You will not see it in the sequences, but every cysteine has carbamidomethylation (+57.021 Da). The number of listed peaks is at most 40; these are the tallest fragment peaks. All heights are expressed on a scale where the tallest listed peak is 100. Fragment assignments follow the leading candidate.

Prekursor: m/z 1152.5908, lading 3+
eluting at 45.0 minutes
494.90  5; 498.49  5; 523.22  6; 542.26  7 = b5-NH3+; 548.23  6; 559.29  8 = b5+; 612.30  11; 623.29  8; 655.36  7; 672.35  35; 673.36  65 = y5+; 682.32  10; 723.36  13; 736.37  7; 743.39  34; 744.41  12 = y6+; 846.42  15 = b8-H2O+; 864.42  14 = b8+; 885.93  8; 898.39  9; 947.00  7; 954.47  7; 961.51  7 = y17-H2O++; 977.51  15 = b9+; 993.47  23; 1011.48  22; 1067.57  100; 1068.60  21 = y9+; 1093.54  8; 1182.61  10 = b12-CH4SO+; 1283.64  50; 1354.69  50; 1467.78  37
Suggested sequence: QLAVM(ox)SAFLGPDQAATEQLLATDPQVAPW(ox)VQK
Confidence in the match: speculative, 30%
Close rivals: QLAVM(ox)SAFLGPDQAATEQLLATDPQVAP(ox)WVQK [speculative, 10%]

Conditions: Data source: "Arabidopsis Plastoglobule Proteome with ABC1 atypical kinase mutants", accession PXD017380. Derived from Arabidopsis thaliana. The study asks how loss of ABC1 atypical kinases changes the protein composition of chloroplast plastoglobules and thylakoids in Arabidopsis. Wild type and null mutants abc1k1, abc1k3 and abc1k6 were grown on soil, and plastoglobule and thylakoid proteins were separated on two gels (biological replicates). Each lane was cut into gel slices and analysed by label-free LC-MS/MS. Experimental condition: strain: Col-0; time: 2.5 weeks growth; medium: soil, 16 hour photoperiod. Cleavage enzyme: trypsin. Acquisition instrument: Q Exactive.